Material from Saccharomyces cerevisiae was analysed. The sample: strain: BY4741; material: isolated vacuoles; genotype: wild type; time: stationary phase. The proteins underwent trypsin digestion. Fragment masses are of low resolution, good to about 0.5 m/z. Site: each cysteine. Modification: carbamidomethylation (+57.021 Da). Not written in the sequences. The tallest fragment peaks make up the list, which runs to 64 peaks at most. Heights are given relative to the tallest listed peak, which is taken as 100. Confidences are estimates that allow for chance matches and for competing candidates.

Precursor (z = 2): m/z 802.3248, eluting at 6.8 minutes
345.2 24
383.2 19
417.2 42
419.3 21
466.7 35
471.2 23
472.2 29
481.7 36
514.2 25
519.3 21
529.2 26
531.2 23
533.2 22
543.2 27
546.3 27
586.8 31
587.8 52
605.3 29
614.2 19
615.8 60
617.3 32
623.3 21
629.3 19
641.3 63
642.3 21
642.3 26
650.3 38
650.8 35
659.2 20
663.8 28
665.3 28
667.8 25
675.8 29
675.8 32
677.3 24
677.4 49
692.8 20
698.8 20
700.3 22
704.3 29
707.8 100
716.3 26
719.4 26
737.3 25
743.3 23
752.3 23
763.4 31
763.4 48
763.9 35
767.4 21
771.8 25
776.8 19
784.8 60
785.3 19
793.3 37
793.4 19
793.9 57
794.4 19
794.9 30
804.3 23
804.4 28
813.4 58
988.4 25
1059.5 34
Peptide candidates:
1) HQM(ox)DLGDSSANGNANG 70%
2) something unlisted 30%
Matched peaks:
- 546.3: y6
- 617.3: y7
- 704.3: y8
- 641.3: b5
- 813.4: b7
- 529.2: y6-NH3
- 623.3: b5-H2O
- 785.3: a7
- 793.3: precursor-H2O 2+
- 642.3: b5 isotope